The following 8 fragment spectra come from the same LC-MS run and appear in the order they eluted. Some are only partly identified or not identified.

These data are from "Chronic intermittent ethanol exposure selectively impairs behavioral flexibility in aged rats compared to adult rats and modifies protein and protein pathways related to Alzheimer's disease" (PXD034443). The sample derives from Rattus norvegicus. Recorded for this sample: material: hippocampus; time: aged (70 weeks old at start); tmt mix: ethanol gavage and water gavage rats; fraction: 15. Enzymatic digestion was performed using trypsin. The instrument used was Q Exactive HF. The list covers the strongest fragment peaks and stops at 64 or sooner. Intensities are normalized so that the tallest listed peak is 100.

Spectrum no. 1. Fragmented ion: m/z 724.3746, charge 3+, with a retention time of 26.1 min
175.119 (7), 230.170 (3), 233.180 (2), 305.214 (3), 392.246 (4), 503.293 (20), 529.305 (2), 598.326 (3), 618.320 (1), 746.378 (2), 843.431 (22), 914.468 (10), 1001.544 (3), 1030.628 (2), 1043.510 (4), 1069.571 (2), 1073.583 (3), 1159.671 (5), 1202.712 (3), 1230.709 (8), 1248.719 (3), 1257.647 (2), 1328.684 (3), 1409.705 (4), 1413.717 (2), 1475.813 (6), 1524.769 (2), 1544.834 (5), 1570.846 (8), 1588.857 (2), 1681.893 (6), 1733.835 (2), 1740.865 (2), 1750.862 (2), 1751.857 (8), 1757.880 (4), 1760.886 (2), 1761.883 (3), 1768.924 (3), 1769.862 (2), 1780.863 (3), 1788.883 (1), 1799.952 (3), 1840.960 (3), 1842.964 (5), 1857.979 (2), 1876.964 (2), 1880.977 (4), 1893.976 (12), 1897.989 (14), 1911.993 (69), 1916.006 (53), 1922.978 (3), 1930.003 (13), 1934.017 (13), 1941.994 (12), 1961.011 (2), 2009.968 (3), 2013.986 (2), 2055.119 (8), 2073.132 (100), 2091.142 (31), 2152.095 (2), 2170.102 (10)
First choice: [TMTpro]-SHS[Phospho]K[TMTpro]EAPGADTQVR
Estimated probability: 0.99
Other possibilities: none
Chemical formula: C76[13C]14H150N23[15N]4O32P
Calculated monoisotopic mass: 2170.1029 Da
Peak identities:
175.119 7 y(1)
230.170 3 ?
233.180 2 ?
305.214 3 whole tag
392.246 4 b(1)
503.293 20 y(4)
529.305 2 b(2)
598.326 3 b(3)-H3PO4
618.320 1 y(5)
746.378 2 y(7)
843.431 22 y(8)
914.468 10 y(9)
1001.544 3 ?
1030.628 2 b(4)-H3PO4
1043.510 4 y(10)
1069.571 2 ?
1073.583 3 ?
1159.671 5 b(5)-H3PO4
1202.712 3 ?
1230.709 8 b(6)-H3PO4
1248.719 3 ?
1257.647 2 b(5)
1328.684 3 b(6)
1409.705 4 ?
1413.717 2 ?
1475.813 6 y(11)
1524.769 2 ?
1544.834 5 y(12)-H3PO4
1570.846 8 b(10)-H3PO4
1588.857 2 ?
1681.893 6 y(13)-H3PO4
1733.835 2 ?
1740.865 2 ?
1750.862 2 ?
1751.857 8 b(11)-H2O
1757.880 4 ?
1760.886 2 ?
1761.883 3 ?
1768.924 3 ?
1769.862 2 b(11)
1780.863 3 ?
1788.883 1 ?
1799.952 3 b(12)-H3PO4
1840.960 3 ?
1842.964 5 ?
1857.979 2 ?
1876.964 2 ?
1880.977 4 ?
1893.976 12 ?
1897.989 14 ?
1911.993 69 ?
1916.006 53 ?
1922.978 3 ?
1930.003 13 ?
1934.017 13 ?
1941.994 12 ?
1961.011 2 ?
2009.968 3 ?
2013.986 2 ?
2055.119 8 ?
2073.132 100 ?
2091.142 31 ?
2152.095 2 ?
2170.102 10 ?

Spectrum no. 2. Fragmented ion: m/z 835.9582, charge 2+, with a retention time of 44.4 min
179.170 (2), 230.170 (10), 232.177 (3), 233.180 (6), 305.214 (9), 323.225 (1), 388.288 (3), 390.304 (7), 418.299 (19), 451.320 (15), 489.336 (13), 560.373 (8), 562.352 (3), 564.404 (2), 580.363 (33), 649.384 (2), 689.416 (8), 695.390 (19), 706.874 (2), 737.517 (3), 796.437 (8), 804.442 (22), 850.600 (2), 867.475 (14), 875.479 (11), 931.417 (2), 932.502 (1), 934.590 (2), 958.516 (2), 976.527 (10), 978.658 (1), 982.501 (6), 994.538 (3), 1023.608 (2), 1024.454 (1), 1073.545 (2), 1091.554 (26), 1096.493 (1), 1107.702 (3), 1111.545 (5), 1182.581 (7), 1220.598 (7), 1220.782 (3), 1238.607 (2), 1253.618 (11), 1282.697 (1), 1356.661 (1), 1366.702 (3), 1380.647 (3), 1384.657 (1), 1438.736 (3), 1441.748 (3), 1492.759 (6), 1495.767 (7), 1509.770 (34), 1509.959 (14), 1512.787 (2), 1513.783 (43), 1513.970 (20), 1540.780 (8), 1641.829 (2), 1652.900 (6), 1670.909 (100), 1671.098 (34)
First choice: [TMTpro]-LAAEDATN[Deamidated]EK[TMTpro]
Estimated probability: 0.99
Other possibilities: none
Chemical formula: C59[13C]14H121N13[15N]4O26
Calculated monoisotopic mass: 1669.9020 Da
Peak identities:
179.170 2 ?
230.170 10 ?
232.177 3 ?
233.180 6 ?
305.214 9 whole tag
323.225 1 ?
388.288 3 ?
390.304 7 a(1)
418.299 19 b(1)
451.320 15 y(1)
489.336 13 b(2)
560.373 8 b(3)
562.352 3 y(2)-H2O
564.404 2 ?
580.363 33 y(2)
649.384 2 ?
689.416 8 b(4)
695.390 19 y(3)
706.874 2 ?
737.517 3 ?
796.437 8 y(4)
804.442 22 b(5)
850.600 2 ?
867.475 14 y(5)
875.479 11 b(6)
931.417 2 ?
932.502 1 ?
934.590 2 ?
958.516 2 b(7)-H2O
976.527 10 b(7)
978.658 1 ?
982.501 6 y(6)
994.538 3 ?
1023.608 2 ?
1024.454 1 ?
1073.545 2 b(8)-H2O
1091.554 26 b(8)
1096.493 1 ?
1107.702 3 ?
1111.545 5 y(7)
1182.581 7 y(8)
1220.598 7 b(9)
1220.782 3 ?
1238.607 2 ?
1253.618 11 y(9)
1282.697 1 ?
1356.661 1 ?
1366.702 3 ?
1380.647 3 ?
1384.657 1 ?
1438.736 3 ?
1441.748 3 ?
1492.759 6 ?
1495.767 7 ?
1509.770 34 ?
1509.959 14 ?
1512.787 2 ?
1513.783 43 ?
1513.970 20 ?
1540.780 8 ?
1641.829 2 ?
1652.900 6 ?
1670.909 100 parent
1671.098 34 ?

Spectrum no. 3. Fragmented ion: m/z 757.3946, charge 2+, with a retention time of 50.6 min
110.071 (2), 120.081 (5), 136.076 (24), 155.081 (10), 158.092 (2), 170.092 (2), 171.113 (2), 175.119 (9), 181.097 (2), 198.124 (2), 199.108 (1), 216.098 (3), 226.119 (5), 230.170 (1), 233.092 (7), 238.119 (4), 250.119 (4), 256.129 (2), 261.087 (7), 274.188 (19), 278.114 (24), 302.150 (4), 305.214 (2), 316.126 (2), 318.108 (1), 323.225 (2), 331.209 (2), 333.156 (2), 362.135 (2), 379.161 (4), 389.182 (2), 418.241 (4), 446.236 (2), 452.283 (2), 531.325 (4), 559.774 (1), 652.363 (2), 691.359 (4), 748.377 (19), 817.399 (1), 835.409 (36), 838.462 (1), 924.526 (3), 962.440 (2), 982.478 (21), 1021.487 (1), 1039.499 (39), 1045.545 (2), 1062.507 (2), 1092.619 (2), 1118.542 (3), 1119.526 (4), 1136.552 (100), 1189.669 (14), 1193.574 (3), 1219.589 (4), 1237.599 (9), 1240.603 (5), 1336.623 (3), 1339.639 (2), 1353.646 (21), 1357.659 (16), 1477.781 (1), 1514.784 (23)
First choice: [TMTpro]-FAESVTEGDVR
Estimated probability: 0.80
Other possibilities: none
Peak identities:
110.071 2 ?
120.081 5 immonium F
136.076 24 ?
155.081 10 ?
158.092 2 y(1)-NH3
170.092 2 ?
171.113 2 ?
175.119 9 y(1)
181.097 2 ?
198.124 2 ?
199.108 1 ?
216.098 3 ?
226.119 5 ?
230.170 1 ?
233.092 7 ?
238.119 4 ?
250.119 4 ?
256.129 2 ?
261.087 7 ?
274.188 19 y(2)
278.114 24 ?
302.150 4 ?
305.214 2 whole tag
316.126 2 ?
318.108 1 ?
323.225 2 ?
331.209 2 ?
333.156 2 ?
362.135 2 ?
379.161 4 ?
389.182 2 ?
418.241 4 ?
446.236 2 y(4)
452.283 2 b(1)
531.325 4 ?
559.774 1 ?
652.363 2 b(3)
691.359 4 ?
748.377 19 ?
817.399 1 ?
835.409 36 ?
838.462 1 b(5)
924.526 3 ?
962.440 2 ?
982.478 21 ?
1021.487 1 ?
1039.499 39 ?
1045.545 2 ?
1062.507 2 y(10)
1092.619 2 ?
1118.542 3 ?
1119.526 4 ?
1136.552 100 ?
1189.669 14 ?
1193.574 3 ?
1219.589 4 ?
1237.599 9 ?
1240.603 5 b(9)
1336.623 3 ?
1339.639 2 ?
1353.646 21 ?
1357.659 16 ?
1477.781 1 ?
1514.784 23 ?

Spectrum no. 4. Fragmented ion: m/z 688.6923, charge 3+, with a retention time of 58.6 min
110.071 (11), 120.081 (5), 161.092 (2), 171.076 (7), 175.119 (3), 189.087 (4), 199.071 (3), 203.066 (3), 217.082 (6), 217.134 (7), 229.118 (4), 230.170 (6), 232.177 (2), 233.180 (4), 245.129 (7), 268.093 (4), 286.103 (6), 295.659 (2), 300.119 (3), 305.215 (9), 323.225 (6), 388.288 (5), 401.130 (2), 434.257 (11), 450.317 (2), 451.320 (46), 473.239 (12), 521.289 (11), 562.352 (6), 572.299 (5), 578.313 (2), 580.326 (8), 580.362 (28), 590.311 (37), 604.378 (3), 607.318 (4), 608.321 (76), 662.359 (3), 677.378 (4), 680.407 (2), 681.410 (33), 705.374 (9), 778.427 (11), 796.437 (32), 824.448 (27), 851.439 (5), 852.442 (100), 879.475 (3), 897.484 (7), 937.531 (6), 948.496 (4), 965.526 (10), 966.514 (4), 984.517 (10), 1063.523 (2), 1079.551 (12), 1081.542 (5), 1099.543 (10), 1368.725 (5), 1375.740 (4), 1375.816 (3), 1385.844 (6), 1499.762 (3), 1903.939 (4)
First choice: [TMTpro]-ESSPFIN[Deamidated]STDTEK[TMTpro]
Estimated probability: 0.99
Other possibilities: none
Chemical formula: C77[13C]14H144N16[15N]4O33
Calculated monoisotopic mass: 2063.0556 Da
Peak identities:
110.071 11 ?
120.081 5 immonium F
161.092 2 int ST-CO
171.076 7 int ST-H2O
175.119 3 ?
189.087 4 int ST
199.071 3 int TD-H2O
203.066 3 int N[Deamidated]S
217.082 6 int TD
217.134 7 int PF-CO
229.118 4 int IN[Deamidated]
230.170 6 ?
232.177 2 ?
233.180 4 ?
245.129 7 int PF
268.093 4 ?
286.103 6 ?
295.659 2 ?
300.119 3 ?
305.215 9 whole tag
323.225 6 ?
388.288 5 ?
401.130 2 ?
434.257 11 b(1)
450.317 2 ?
451.320 46 y(1)
473.239 12 int PFIN[Deamidated]
521.289 11 b(2)
562.352 6 y(2)-H2O
572.299 5 ?
578.313 2 ?
580.326 8 a(3)
580.362 28 y(2)
590.311 37 b(3)-H2O
604.378 3 ?
607.318 4 ?
608.321 76 b(3)
662.359 3 ?
677.378 4 a(4)
680.407 2 ?
681.410 33 y(3)
705.374 9 b(4)
778.427 11 y(4)-H2O
796.437 32 y(4)
824.448 27 a(5)
851.439 5 ?
852.442 100 b(5)
879.475 3 y(5)-H2O
897.484 7 y(5)
937.531 6 a(6)
948.496 4 ?
965.526 10 b(6)
966.514 4 y(6)-H2O
984.517 10 y(6)
1063.523 2 b(7)-NH3
1079.551 12 ?
1081.542 5 y(7)-H2O
1099.543 10 y(7)
1368.725 5 ?
1375.740 4 ?
1375.816 3 ?
1385.844 6 ?
1499.762 3 ?
1903.939 4 ?

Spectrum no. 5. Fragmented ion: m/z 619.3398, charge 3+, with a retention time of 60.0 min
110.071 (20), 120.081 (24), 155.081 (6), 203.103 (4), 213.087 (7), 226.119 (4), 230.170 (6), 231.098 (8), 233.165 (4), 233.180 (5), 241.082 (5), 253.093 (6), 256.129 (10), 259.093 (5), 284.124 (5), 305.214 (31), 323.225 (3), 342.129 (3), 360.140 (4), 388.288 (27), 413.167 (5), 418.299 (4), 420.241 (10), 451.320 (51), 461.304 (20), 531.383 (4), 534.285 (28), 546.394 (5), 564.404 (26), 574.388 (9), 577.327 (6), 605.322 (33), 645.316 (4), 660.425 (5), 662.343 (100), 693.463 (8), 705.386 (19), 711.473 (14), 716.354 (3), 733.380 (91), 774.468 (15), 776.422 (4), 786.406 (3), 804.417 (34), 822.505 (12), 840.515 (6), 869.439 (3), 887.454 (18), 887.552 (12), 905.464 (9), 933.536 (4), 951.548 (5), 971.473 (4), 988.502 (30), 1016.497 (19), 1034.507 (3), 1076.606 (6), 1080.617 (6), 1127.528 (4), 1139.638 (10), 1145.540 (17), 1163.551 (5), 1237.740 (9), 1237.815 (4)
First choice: [TMTpro]-DNAGAATE[Dehydrated]EFIK[TMTpro]
Estimated probability: 0.50
Other possibilities: [TMTpro]-DNAGAATEE[Dehydrated]FIK[TMTpro], probability 0.30; [TMTpro]-DNAGAAT[Dehydrated]EEFIK[TMTpro], probability 0.10
Peak identities under the best match:
110.071 20 ?
120.081 24 immonium F
155.081 6 ?
203.103 4 ?
213.087 7 int TE[Dehydrated]
226.119 4 ?
230.170 6 ?
231.098 8 ?
233.165 4 ?
233.180 5 ?
241.082 5 int E[Dehydrated]E
253.093 6 ?
256.129 10 ?
259.093 5 ?
284.124 5 int ATE[Dehydrated]
305.214 31 whole tag
323.225 3 ?
342.129 3 int TE[Dehydrated]E
360.140 4 ?
388.288 27 ?
413.167 5 int ATE[Dehydrated]E
418.299 4 ?
420.241 10 b(1)
451.320 51 y(1)
461.304 20 ?
531.383 4 ?
534.285 28 b(2)
546.394 5 y(2)-H2O
564.404 26 y(2)
574.388 9 ?
577.327 6 a(3)
605.322 33 b(3)
645.316 4 b(4)-NH3
660.425 5 ?
662.343 100 b(4)
693.463 8 y(3)-H2O
705.386 19 a(5)
711.473 14 y(3)
716.354 3 b(5)-NH3
733.380 91 b(5)
774.468 15 ?
776.422 4 a(6)
786.406 3 b(6)-H2O
804.417 34 b(6)
822.505 12 y(4)-H2O
840.515 6 y(4)
869.439 3 ?
887.454 18 b(7)-H2O
887.552 12 ?
905.464 9 b(7)
933.536 4 y(5)-H2O
951.548 5 y(5)
971.473 4 ?
988.502 30 a(8)
1016.497 19 b(8)
1034.507 3 ?
1076.606 6 ?
1080.617 6 ?
1127.528 4 b(9)-H2O
1139.638 10 ?
1145.540 17 b(9)
1163.551 5 ?
1237.740 9 ?
1237.815 4 ?

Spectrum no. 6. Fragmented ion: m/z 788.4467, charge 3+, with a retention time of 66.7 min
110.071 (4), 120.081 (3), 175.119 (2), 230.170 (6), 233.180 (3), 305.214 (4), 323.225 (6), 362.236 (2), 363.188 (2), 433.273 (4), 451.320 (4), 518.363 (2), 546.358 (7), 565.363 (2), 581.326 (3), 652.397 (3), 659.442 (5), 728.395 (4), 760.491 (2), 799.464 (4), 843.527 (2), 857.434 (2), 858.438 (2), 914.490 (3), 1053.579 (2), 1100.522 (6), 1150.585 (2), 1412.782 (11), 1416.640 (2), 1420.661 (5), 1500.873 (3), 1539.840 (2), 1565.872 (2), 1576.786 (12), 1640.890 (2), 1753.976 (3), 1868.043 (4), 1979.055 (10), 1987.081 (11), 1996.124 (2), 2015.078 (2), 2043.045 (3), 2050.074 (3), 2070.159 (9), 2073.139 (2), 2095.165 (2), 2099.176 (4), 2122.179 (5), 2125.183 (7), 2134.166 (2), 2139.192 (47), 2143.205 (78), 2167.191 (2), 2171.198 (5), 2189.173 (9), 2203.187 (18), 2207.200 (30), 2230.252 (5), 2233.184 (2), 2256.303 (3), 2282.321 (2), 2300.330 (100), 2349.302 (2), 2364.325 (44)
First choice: [TMTpro]-GAILTTM[Oxidation]LATRN[Deamidated]FSGGK[TMTpro]
Estimated probability: 0.90
Other possibilities: none
Chemical formula: C91[13C]14H177N23[15N]4O31S
Calculated monoisotopic mass: 2362.3176 Da
Peak identities:
110.071 4 ?
120.081 3 immonium F
175.119 2 ?
230.170 6 ?
233.180 3 ?
305.214 4 whole tag
323.225 6 ?
362.236 2 b(1)
363.188 2 ?
433.273 4 b(2)
451.320 4 y(1)
518.363 2 a(3)
546.358 7 b(3)
565.363 2 y(3)
581.326 3 ?
652.397 3 y(4)
659.442 5 b(4)
728.395 4 ?
760.491 2 b(5)
799.464 4 y(5)
843.527 2 b(6)-H2O
857.434 2 ?
858.438 2 ?
914.490 3 y(6)
1053.579 2 ?
1100.522 6 ?
1150.585 2 ?
1412.782 11 ?
1416.640 2 ?
1420.661 5 ?
1500.873 3 b(12)-CH4SO
1539.840 2 y(12)-CH4SO
1565.872 2 ?
1576.786 12 ?
1640.890 2 y(13)-CH4SO
1753.976 3 y(14)-CH4SO
1868.043 4 ?
1979.055 10 ?
1987.081 11 ?
1996.124 2 ?
2015.078 2 ?
2043.045 3 ?
2050.074 3 ?
2070.159 9 ?
2073.139 2 ?
2095.165 2 ?
2099.176 4 ?
2122.179 5 ?
2125.183 7 ?
2134.166 2 ?
2139.192 47 ?
2143.205 78 ?
2167.191 2 ?
2171.198 5 ?
2189.173 9 ?
2203.187 18 ?
2207.200 30 ?
2230.252 5 ?
2233.184 2 ?
2256.303 3 ?
2282.321 2 ?
2300.330 100 ?
2349.302 2 ?
2364.325 44 ?

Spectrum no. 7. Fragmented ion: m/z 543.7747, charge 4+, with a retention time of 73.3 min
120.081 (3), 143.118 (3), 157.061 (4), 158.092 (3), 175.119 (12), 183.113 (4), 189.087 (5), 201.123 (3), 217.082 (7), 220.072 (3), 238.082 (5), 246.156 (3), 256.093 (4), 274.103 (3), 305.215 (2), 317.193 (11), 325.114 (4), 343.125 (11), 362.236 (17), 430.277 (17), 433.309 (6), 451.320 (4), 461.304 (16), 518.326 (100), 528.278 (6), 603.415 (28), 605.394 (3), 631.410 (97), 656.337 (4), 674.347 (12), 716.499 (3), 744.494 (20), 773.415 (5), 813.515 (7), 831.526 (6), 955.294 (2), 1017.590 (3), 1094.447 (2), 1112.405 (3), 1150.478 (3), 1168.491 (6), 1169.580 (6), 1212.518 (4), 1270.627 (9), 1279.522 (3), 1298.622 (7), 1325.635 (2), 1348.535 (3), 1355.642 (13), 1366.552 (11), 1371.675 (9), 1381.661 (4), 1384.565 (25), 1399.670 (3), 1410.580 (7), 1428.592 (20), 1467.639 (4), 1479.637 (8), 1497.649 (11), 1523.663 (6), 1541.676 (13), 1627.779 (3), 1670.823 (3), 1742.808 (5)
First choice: [TMTpro]-GVGIISEGNETVEDIAAR and a calcium ion in place of two protons (+37.947 Da), position not fixed by the fragments
Estimated probability: 0.90
Other possibilities: none
Peak identities:
120.081 3 ?
143.118 3 ?
157.061 4 ?
158.092 3 y(1)-NH3
175.119 12 y(1)
183.113 4 int IS-H2O
189.087 5 int SE-CO
201.123 3 int IS
217.082 7 int SE
220.072 3 ?
238.082 5 ?
246.156 3 y(2)
256.093 4 int SEG-H2O
274.103 3 int SEG
305.215 2 whole tag
317.193 11 y(3)
325.114 4 ?
343.125 11 ?
362.236 17 b(1)
430.277 17 y(4)
433.309 6 a(2)
451.320 4 ?
461.304 16 b(2)
518.326 100 b(3)
528.278 6 y(5)-NH3
603.415 28 a(4)
605.394 3 ?
631.410 97 b(4)
656.337 4 y(6)-H2O
674.347 12 y(6)
716.499 3 a(5)
744.494 20 b(5)
773.415 5 y(7)
813.515 7 b(6)-H2O
831.526 6 b(6)
955.294 2 ?
1017.590 3 b(8)
1094.447 2 ?
1112.405 3 ?
1150.478 3 ?
1168.491 6 ?
1169.580 6 ?
1212.518 4 y(11)
1270.627 9 a(10)
1279.522 3 ?
1298.622 7 b(10)
1325.635 2 ?
1348.535 3 ?
1355.642 13 ?
1366.552 11 ?
1371.675 9 a(11)
1381.661 4 b(11)-H2O
1384.565 25 ?
1399.670 3 b(11)
1410.580 7 y(13)-H2O
1428.592 20 y(13)
1467.639 4 ?
1479.637 8 ?
1497.649 11 ?
1523.663 6 y(14)-H2O
1541.676 13 y(14)
1627.779 3 b(13)
1670.823 3 ?
1742.808 5 b(14)

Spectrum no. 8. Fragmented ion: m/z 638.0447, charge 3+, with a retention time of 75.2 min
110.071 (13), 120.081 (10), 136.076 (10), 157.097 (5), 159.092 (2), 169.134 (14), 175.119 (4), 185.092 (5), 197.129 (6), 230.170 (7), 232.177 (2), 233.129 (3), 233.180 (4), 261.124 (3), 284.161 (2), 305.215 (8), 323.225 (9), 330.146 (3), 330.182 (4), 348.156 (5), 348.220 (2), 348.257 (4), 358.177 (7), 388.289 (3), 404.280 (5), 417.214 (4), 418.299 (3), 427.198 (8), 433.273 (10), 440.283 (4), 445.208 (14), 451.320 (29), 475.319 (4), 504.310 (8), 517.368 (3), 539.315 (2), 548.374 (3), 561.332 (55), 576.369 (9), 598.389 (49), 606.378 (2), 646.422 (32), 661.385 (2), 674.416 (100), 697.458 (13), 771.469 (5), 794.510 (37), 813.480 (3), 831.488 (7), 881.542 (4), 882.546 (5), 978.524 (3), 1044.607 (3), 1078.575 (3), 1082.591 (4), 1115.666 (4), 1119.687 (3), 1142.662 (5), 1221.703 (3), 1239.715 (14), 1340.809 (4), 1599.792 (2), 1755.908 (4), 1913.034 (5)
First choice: [TMTpro]-QAGLPPYSPVFK[TMTpro]
Estimated probability: 0.99
Other possibilities: none
Chemical formula: C79[13C]14H144N16[15N]4O22
Calculated monoisotopic mass: 1911.1115 Da
Peak identities:
110.071 13 ?
120.081 10 immonium F
136.076 10 immonium Y
157.097 5 int SP-CO
159.092 2 ?
169.134 14 int PV-CO
175.119 4 ?
185.092 5 int SP
197.129 6 int PV
230.170 7 ?
232.177 2 ?
233.129 3 int PY-CO
233.180 4 ?
261.124 3 int PY
284.161 2 int SPV
305.215 8 whole tag
323.225 9 ?
330.146 3 int PYS-H2O
330.182 4 ?
348.156 5 int PYS
348.220 2 ?
348.257 4 ?
358.177 7 int PPY
388.289 3 ?
404.280 5 ?
417.214 4 ?
418.299 3 ?
427.198 8 ?
433.273 10 b(1)
440.283 4 ?
445.208 14 int PPYS
451.320 29 y(1)
475.319 4 ?
504.310 8 b(2)
517.368 3 ?
539.315 2 ?
548.374 3 ?
561.332 55 b(3)
576.369 9 ?
598.389 49 y(2)
606.378 2 ?
646.422 32 a(4)
661.385 2 ?
674.416 100 b(4)
697.458 13 y(3)
771.469 5 b(5)
794.510 37 y(4)
813.480 3 ?
831.488 7 ?
881.542 4 y(5)
882.546 5 ?
978.524 3 ?
1044.607 3 y(6)
1078.575 3 ?
1082.591 4 ?
1115.666 4 ?
1119.687 3 ?
1142.662 5 ?
1221.703 3 ?
1239.715 14 ?
1340.809 4 ?
1599.792 2 ?
1755.908 4 ?
1913.034 5 ?